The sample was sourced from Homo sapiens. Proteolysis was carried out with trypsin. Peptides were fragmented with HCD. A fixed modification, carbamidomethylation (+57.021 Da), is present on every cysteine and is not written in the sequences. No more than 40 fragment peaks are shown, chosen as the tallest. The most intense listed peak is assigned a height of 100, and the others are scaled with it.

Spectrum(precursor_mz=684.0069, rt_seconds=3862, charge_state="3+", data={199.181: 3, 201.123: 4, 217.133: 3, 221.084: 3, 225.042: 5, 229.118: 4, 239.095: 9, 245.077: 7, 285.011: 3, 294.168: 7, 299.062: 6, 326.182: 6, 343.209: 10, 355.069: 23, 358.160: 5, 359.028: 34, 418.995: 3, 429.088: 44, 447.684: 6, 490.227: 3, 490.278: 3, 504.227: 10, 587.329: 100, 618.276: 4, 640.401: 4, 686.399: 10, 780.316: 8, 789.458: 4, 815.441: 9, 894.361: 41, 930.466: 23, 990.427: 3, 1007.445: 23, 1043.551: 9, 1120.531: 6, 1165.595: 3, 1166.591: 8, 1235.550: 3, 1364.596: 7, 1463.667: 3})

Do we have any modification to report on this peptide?
Yes, report oxidation on M4.

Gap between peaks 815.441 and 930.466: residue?
Subtraction gives 115.025, which matches the residue mass of aspartate (D) (115.027).

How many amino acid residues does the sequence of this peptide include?
Residue count: 19.

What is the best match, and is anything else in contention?
KGSM[Oxidation]SDSANILDEVPFPAR 0.99

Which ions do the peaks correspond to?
[(587.329, "y5"), (894.361, "b9"), (930.466, "y8"), (1007.445, "b10"), (343.209, "y3"), (686.399, "y6"), (504.227, "b10²⁺"), (815.441, "y7"), (1043.551, "y9"), (780.316, "b8"), (245.077, "int(DE)"), (294.168, "y5²⁺"), (1364.596, "b13"), (447.684, "b9²⁺"), (1120.531, "b11"), (326.182, "y3-NH3"), (358.160, "int(LDE)"), (201.123, "int(LD-CO)"), (618.276, "b12²⁺"), (229.118, "int(LD)"), (1235.550, "b12"), (1463.667, "b14"), (490.278, "y4"), (990.427, "b10-NH3")]

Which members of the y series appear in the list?
y3, y4, y5, y6, y7, y8 and y9.

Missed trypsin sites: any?
1 missed, following K1.

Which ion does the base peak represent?
The signal at m/z 587.329 is annotated y5: the last 5 residues (PFPAR), charge 1+.